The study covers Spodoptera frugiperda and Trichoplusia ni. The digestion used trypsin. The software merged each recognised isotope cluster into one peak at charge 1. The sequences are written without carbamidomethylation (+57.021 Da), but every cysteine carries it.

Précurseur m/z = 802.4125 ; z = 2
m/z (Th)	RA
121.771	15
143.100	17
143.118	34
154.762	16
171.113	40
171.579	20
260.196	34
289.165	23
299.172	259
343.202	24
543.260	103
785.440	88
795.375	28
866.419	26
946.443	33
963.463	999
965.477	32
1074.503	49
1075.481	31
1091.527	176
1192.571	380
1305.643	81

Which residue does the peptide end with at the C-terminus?
R, arginine.

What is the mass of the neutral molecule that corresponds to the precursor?
1602.810 Da = 2 × (m/z − 1.00728).

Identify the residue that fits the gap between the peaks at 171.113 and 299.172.
Peak-to-peak difference 128.059; matches glutamine (Q), residue mass 128.059.

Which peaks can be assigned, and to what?
143.12 → a2
171.11 → b2
289.17 → y3
299.17 → b3
795.38 → y8
866.42 → y9
946.44 → y10-NH3
963.46 → y10
1074.50 → y11-NH3
1091.53 → y11
1192.57 → y12
1305.64 → y13

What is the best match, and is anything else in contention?
GLQLTQPATQGGYGGR [almost certain, 99%]